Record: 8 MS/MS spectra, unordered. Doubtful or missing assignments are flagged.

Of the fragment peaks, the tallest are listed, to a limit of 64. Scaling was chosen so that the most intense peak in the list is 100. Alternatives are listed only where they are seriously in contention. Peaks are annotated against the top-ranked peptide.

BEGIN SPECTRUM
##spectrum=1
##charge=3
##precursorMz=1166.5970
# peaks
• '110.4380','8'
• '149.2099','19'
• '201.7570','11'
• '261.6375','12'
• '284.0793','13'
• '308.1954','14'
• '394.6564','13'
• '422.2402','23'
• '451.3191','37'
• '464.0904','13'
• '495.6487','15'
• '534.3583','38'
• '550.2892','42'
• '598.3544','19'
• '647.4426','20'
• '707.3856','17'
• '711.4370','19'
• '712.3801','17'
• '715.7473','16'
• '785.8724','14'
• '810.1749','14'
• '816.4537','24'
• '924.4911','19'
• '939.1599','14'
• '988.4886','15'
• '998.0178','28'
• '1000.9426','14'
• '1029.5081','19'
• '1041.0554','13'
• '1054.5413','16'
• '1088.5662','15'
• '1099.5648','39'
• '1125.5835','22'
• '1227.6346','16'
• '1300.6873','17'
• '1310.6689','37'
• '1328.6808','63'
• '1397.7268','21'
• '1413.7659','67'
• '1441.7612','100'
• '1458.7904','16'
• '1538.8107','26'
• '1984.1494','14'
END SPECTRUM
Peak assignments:
m/z 451.32: y1
m/z 598.35: y2
m/z 711.44: y3
m/z 988.49: y5
m/z 816.45: b4
m/z 1099.56: b7
m/z 550.29: b7^2
m/z 1227.63: b8
m/z 1328.68: b9
m/z 1441.76: b10
m/z 1538.81: b11
m/z 534.36: y2-CH4SO
m/z 647.44: y3-CH4SO
m/z 924.49: y5-CH4SO
m/z 1310.67: b9-H2O
m/z 712.38: b10-H2O^2
m/z 1300.69: a9
m/z 1413.77: a10
m/z 308.20: LPP internal
m/z 422.24: PPLN internal
Interpretation: [+304.2071]-ERPEAPDQTLPPLNNFSVAEC[+45.9877]QLM[+15.9949]K[+304.2071] (probable, 90%)
Measured neutral mass: 3496.769 Da

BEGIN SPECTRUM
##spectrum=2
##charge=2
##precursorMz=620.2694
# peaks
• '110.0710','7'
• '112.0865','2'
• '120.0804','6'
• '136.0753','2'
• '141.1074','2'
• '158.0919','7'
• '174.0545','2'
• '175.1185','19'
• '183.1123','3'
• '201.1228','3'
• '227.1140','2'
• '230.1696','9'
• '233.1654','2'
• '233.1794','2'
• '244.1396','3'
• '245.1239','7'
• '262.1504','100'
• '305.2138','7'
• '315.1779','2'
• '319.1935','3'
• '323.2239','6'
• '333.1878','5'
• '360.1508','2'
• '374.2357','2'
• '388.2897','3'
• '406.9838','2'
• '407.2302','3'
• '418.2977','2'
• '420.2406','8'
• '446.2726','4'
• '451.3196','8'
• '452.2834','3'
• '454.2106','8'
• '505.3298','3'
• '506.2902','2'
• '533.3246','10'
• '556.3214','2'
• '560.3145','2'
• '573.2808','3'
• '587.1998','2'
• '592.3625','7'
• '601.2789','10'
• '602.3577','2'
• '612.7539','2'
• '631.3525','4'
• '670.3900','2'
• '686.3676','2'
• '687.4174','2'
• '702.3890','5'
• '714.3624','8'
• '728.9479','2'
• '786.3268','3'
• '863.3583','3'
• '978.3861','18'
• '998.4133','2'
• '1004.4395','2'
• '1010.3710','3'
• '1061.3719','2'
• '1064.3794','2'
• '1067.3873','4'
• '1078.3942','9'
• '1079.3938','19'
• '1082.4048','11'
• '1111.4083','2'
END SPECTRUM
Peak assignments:
m/z 175.12: y1
m/z 262.15: y2
m/z 786.33: y6
m/z 454.21: b1
m/z 601.28: b2
m/z 714.36: b3
m/z 863.36: b4
m/z 978.39: b5
m/z 158.09: y1-NH3
m/z 244.14: y2-H2O
m/z 245.12: y2-NH3
m/z 360.15: y3-NH3
m/z 573.28: a2
m/z 686.37: a3
m/z 112.09: immonium R-NH3
m/z 120.08: immonium F
m/z 305.21: intact tag
Interpretation: [+304.2071]-C[+45.9877]FIC[+45.9877]DSR (uncertain, 45%) or [+304.2071]-C[+45.9877]FLC[+45.9877]DSR (uncertain, 45%)
I/L variants: identical fragment masses.
Measured neutral mass: 1238.524 Da

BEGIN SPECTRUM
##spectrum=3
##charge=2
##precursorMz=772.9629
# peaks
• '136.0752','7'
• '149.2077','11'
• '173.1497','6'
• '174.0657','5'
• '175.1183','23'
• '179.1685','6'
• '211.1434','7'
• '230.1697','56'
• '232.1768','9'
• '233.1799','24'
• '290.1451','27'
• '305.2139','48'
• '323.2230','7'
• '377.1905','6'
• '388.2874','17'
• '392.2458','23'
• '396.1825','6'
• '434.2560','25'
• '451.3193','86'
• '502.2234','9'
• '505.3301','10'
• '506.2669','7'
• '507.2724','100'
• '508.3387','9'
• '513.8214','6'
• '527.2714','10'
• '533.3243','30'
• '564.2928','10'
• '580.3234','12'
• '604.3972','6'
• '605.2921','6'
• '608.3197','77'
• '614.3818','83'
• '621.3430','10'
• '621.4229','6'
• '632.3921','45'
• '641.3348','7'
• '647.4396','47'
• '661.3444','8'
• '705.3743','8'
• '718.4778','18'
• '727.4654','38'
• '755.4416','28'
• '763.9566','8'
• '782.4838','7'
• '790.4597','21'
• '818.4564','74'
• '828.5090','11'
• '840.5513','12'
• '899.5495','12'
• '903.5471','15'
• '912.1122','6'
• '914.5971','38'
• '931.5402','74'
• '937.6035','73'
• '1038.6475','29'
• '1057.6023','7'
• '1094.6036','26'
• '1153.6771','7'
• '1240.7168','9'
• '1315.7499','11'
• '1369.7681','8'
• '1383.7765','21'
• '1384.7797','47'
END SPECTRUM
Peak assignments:
m/z 451.32: y1
m/z 614.38: y2
m/z 727.47: y3
m/z 840.55: y4
m/z 937.60: y5
m/z 1038.65: y6
m/z 1153.68: y7
m/z 392.25: b1
m/z 507.27: b2
m/z 608.32: b3
m/z 705.37: b4
m/z 818.46: b5
m/z 931.54: b6
m/z 1094.60: b7
m/z 580.32: a3
m/z 790.46: a5
m/z 903.55: a6
m/z 763.96: prec-H2O^2
m/z 211.14: PL internal
m/z 136.08: immonium Y
m/z 305.21: intact tag
Interpretation: (tmtpro)-SDTPLIYK(tmtpro) (secure, 99%)
Mods: a TMTpro tag on the N-terminus and a TMTpro tag on K8
Precursor mass error: +0.4 ppm
Measured neutral mass: 1543.911 Da
Stretches of unproven order: none

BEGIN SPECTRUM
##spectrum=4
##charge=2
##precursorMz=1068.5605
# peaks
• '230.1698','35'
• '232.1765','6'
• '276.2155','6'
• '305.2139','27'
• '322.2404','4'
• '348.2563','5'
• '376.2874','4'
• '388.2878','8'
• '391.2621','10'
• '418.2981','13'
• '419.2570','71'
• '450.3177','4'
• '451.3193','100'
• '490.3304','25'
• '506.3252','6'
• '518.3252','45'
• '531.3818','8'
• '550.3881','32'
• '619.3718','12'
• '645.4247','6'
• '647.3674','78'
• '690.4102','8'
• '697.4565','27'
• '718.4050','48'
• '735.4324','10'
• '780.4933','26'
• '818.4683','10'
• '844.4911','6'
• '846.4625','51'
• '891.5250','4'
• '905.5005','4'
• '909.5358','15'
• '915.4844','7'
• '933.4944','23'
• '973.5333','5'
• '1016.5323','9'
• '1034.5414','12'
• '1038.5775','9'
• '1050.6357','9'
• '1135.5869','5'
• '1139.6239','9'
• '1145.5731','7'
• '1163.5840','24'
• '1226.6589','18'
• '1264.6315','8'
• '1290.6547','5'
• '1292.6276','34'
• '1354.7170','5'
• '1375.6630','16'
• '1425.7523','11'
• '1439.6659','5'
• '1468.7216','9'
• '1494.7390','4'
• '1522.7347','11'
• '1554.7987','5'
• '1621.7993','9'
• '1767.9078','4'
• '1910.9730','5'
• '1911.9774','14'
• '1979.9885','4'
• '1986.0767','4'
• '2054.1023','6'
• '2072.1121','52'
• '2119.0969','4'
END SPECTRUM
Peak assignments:
m/z 451.32: y1
m/z 550.39: y2
m/z 697.46: y3
m/z 844.49: y4
m/z 973.53: y5
m/z 1290.65: y8
m/z 419.26: b1
m/z 518.33: b2
m/z 647.37: b3
m/z 718.41: b4
m/z 846.46: b5
m/z 933.49: b6
m/z 1034.54: b7
m/z 1163.58: b8
m/z 1292.63: b9
m/z 1439.67: b10
m/z 780.49: y4-CH4SO
m/z 909.54: y5-CH4SO
m/z 1038.58: y6-CH4SO
m/z 1139.62: y7-CH4SO
m/z 1226.66: y8-CH4SO
m/z 1354.72: y9-CH4SO
m/z 1425.75: y10-CH4SO
m/z 1554.80: y11-CH4SO
m/z 915.48: b6-H2O
m/z 1016.53: b7-H2O
m/z 1145.57: b8-H2O
m/z 1375.66: b10-CH4SO
m/z 1522.73: b11-CH4SO
m/z 1621.80: b12-CH4SO
m/z 391.26: a1
m/z 490.33: a2
m/z 619.37: a3
m/z 690.41: a4
m/z 818.47: a5
m/z 905.50: a6
m/z 1135.59: a8
m/z 1264.63: a9
m/z 305.21: intact tag
Interpretation: (tmtpro)-NVEAQSTEEM(ox)FVK(tmtpro) (secure, 99%)
Mods: a TMTpro tag on the N-terminus, oxidation on M10 and a TMTpro tag on K13
Precursor mass error: -0.1 ppm
Measured neutral mass: 2135.106 Da
Stretches of unproven order: none

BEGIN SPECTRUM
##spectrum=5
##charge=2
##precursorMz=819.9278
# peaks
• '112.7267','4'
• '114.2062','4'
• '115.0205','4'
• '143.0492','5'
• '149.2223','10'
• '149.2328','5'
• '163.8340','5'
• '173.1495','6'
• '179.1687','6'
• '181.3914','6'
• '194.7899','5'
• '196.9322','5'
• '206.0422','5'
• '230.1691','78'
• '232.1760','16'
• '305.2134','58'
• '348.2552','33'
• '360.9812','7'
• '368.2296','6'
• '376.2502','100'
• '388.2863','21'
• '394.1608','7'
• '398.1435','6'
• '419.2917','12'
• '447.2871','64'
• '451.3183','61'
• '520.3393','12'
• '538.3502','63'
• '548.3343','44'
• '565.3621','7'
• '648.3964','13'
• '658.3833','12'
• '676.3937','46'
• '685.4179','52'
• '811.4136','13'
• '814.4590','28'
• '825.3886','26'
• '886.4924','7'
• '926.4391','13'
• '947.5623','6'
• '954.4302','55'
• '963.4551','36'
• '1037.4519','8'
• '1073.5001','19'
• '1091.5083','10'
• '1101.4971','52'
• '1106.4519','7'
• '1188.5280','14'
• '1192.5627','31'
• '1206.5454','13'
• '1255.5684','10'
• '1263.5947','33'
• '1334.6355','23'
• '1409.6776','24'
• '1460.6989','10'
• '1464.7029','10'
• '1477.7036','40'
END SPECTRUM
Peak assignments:
m/z 451.32: y1
m/z 538.35: y2
m/z 685.42: y3
m/z 814.46: y4
m/z 963.46: y5
m/z 1091.51: y6
m/z 1192.56: y7
m/z 1263.59: y8
m/z 376.25: b1
m/z 447.29: b2
m/z 548.33: b3
m/z 676.39: b4
m/z 825.39: b5
m/z 954.43: b6
m/z 1101.50: b7
m/z 1188.53: b8
m/z 1073.50: y6-H2O
m/z 658.38: b4-H2O
m/z 348.26: a1
m/z 419.29: a2
m/z 520.34: a3
m/z 648.40: a4
m/z 926.44: a6
m/z 811.41: prec-NH3^2
m/z 305.21: intact tag
Interpretation: [+304.2071]-AATQC[+45.9877]EFSK[+304.2071] (probable, 90%)
Measured neutral mass: 1637.841 Da

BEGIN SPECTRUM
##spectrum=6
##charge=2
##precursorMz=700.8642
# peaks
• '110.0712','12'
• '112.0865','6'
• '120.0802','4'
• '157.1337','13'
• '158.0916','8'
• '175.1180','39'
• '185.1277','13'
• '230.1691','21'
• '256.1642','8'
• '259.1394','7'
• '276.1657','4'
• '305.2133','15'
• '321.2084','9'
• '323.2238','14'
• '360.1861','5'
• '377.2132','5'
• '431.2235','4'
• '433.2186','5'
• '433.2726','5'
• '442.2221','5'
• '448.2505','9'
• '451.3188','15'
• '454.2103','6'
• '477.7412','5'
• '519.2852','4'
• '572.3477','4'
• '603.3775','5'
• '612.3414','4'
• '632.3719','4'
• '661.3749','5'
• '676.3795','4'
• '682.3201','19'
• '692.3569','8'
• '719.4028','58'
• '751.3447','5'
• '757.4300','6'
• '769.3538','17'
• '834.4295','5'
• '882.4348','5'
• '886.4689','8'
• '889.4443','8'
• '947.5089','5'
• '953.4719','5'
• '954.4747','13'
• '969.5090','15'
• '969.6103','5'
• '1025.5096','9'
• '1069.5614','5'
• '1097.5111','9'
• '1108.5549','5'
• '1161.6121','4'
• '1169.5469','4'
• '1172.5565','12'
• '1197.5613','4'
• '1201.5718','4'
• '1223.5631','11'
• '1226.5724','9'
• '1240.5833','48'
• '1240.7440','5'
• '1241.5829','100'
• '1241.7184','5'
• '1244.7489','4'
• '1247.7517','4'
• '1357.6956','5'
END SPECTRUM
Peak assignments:
m/z 175.12: y1
m/z 276.17: y2
m/z 377.21: y3
m/z 448.25: y4
m/z 519.29: y5
m/z 632.37: y6
m/z 719.40: y7
m/z 834.43: y8
m/z 947.51: y9
m/z 454.21: b1
m/z 682.32: b3
m/z 769.35: b4
m/z 882.43: b5
m/z 953.47: b6
m/z 158.09: y1-NH3
m/z 259.14: y2-NH3
m/z 360.19: y3-NH3
m/z 431.22: y4-NH3
m/z 751.34: b4-H2O
m/z 256.16: IAA internal
m/z 112.09: immonium R-NH3
m/z 305.21: intact tag
Interpretation: [+304.2071]-C[+45.9877]LDSIAATTR (probable, 90%)
Measured neutral mass: 1399.714 Da

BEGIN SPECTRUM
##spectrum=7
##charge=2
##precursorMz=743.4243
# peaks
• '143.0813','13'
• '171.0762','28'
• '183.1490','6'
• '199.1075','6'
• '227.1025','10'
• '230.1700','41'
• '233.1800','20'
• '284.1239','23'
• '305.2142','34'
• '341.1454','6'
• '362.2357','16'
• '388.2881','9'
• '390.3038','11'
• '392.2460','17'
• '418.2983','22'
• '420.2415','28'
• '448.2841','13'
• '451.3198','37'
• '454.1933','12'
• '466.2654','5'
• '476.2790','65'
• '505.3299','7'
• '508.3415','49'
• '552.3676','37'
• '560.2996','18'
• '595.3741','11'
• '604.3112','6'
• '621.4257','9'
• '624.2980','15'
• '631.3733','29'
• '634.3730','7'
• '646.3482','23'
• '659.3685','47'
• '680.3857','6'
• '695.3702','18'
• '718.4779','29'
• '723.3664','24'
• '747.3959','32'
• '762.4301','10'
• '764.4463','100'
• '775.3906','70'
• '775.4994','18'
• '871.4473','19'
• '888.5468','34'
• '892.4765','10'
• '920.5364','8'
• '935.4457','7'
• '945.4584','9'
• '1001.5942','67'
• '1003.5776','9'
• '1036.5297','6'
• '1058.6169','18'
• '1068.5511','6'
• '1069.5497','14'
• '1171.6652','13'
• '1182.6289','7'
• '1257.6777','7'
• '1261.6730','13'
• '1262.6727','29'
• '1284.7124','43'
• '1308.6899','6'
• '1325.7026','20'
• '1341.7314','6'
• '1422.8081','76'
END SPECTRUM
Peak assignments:
m/z 451.32: y1
m/z 595.37: y3
m/z 1068.55: y7
m/z 418.30: b1
m/z 505.33: b2
m/z 634.37: b3
m/z 762.43: b4
m/z 390.30: a1
m/z 305.21: intact tag
Interpretation: (tmtpro)-LSEQEGSK(tmtpro) (uncertain, 55%) or (tmtpro)-ISEQSDAK(tmtpro) (outside chance, 35%)
More than one sequence is compatible with the scan.
Measured neutral mass: 1484.834 Da

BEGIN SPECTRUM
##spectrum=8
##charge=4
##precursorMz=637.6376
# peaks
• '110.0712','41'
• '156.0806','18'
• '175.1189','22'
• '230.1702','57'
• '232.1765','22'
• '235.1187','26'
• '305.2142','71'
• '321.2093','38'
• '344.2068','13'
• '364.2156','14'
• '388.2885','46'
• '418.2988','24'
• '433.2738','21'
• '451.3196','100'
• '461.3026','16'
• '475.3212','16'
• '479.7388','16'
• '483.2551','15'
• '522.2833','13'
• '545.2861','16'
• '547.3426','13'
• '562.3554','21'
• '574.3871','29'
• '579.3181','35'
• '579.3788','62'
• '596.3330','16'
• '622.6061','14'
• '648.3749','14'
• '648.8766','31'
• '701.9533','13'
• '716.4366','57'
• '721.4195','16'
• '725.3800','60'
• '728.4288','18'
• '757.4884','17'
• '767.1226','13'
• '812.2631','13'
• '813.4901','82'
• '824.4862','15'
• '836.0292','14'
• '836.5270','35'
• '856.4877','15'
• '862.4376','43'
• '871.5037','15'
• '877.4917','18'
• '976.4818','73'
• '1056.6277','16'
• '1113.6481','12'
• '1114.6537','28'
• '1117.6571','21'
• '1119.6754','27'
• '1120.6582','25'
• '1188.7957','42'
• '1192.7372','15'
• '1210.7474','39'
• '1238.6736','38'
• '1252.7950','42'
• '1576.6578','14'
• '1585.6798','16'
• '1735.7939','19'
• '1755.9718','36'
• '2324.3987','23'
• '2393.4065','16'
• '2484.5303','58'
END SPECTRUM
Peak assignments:
m/z 451.32: y1
m/z 579.38: y2
m/z 716.44: y3
m/z 813.49: y4
m/z 648.37: y9^2
m/z 475.32: b2
m/z 574.39: b3
m/z 721.42: b4
m/z 1252.80: b6
m/z 562.36: y2-NH3
m/z 1188.80: b6-CH4SO
m/z 483.26: PGSIQ internal
m/z 110.07: immonium H
m/z 305.21: intact tag
Interpretation: (tmtpro)-GLVM(ox)VK(tmtpro)PGSIQPHQK(tmtpro) (secure, 98%)
Mods: a TMTpro tag on the N-terminus, oxidation on M4, a TMTpro tag on K6 and a TMTpro tag on K15
Precursor mass error: +1.0 ppm
Measured neutral mass: 2546.521 Da
Stretches of unproven order: G1-L2, V5-K6, P7-Q11

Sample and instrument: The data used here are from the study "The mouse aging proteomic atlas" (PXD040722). Origin (species): Mus musculus. Protease used: trypsin. Mass spectrometer used: Orbitrap Fusion Lumos.